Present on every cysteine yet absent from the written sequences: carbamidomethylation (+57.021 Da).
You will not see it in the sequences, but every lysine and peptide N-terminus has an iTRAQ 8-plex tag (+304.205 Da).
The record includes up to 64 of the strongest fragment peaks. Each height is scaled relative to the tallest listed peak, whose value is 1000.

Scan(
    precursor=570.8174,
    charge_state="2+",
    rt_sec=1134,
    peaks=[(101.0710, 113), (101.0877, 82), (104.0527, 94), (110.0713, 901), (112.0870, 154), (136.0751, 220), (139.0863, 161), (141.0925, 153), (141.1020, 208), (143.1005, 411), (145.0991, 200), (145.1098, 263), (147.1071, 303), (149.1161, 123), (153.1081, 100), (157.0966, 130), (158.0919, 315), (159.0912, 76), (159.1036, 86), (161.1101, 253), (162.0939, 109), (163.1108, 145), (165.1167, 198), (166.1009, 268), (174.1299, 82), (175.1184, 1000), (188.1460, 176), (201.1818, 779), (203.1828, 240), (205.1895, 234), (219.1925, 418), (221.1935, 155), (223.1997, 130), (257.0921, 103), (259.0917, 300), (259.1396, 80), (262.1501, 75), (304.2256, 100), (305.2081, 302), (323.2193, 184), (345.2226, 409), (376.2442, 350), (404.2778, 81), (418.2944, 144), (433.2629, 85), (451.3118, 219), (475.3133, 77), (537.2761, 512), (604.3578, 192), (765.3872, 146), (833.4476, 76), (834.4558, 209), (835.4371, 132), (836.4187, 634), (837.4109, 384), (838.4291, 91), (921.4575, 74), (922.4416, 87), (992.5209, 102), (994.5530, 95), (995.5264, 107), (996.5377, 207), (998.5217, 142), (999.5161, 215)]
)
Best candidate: ALDFNTR
Assignment confidence: 75%
Next best: something else [25%]
Ions assigned: 175.12 -> y1, 537.28 -> y4, 376.24 -> b1, 158.09 -> y1-NH3, 604.36 -> b3, 112.09 -> R-NH3 immonium, 765.39 -> y6, 259.14 -> y2-NH3

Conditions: The protein sample was treated with trypsin for digestion. Analysis was carried out on Q Exactive.